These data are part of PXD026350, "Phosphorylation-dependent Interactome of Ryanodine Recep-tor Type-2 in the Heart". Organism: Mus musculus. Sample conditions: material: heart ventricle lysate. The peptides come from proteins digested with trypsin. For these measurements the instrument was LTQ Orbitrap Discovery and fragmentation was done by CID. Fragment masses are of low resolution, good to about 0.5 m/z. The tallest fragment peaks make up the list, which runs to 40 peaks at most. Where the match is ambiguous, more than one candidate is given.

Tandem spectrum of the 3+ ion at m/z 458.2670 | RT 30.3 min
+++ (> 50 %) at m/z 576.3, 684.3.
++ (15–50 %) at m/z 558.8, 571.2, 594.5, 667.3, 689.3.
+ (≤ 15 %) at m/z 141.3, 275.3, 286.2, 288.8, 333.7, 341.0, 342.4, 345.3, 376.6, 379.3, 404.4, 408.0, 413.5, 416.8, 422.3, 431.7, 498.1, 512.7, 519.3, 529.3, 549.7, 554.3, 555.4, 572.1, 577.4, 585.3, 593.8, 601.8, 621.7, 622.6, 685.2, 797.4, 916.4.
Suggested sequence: (+57.02)-KATVNLLGDEKK, likely
Precursor neutral mass: 1371.779 Da
Labelled peaks:
275.3	y2
286.2	b5^2
288.8	y5^2
341.0	b3-NH3
342.4	b6^2
345.3	y6^2
519.3	y4
554.3	b5-NH3
558.8	y10^2
571.2	b5
572.1	b5 isotope
576.3	y5
577.4	y5 isotope
594.5	y11^2
667.3	b6-NH3
684.3	b6
685.2	b6 isotope
689.3	y6
797.4	b7
916.4	y8